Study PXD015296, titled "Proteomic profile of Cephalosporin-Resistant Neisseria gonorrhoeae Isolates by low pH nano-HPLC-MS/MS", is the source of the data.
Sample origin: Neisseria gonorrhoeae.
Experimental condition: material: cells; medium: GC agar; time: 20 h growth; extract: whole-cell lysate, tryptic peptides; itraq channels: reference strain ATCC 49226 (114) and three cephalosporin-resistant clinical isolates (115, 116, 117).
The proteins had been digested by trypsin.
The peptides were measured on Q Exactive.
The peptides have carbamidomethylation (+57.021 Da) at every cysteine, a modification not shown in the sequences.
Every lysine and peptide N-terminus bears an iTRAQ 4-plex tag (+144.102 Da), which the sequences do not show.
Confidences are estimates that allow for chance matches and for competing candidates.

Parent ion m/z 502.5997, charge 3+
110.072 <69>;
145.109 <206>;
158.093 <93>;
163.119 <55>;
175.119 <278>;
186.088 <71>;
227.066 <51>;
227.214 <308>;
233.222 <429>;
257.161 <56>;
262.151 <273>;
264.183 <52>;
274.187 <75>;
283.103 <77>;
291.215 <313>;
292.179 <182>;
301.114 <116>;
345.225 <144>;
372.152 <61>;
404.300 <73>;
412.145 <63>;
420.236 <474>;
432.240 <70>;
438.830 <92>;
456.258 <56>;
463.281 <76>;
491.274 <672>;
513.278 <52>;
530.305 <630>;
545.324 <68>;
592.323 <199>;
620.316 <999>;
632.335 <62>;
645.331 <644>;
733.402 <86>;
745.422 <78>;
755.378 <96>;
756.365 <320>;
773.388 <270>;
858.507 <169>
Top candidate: FQAEIQDGQAVR (0.99)
Modifications: only the fixed ones; Calculated mass: 1504.7756 Da; Error: +1.1 ppm; Matched intensity: 72%; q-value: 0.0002; From protein: Probable nicotinate-nucleotide pyrophosphorylase [carboxylating] (nadC, A0AB74ESJ6); Protein positions: 76-87; Protein's organism: Neisseria gonorrhoeae; Measured neutral mass: 1504.777 Da; Stretches of unproven order: G8-Q9
Peak identities: 175.119 is y1 | 274.187 is y2 | 345.225 is y3 | 530.305 is y5 | 645.331 is y6 | 773.388 is y7 | 292.179 is b1 | 420.236 is b2 | 491.274 is b3 | 620.316 is b4 | 733.402 is b5 | 158.093 is y1-NH3 | 257.161 is y2-NH3 | 456.258 is y4-NH3 | 513.278 is y5-NH3 | 755.378 is y7-H2O | 756.365 is y7-NH3 | 264.183 is a1 | 463.281 is a3 | 592.323 is a4 | 186.088 is int. GQ | 301.114 is int. QDG | 372.152 is int. DGQA | 145.109 is tag ion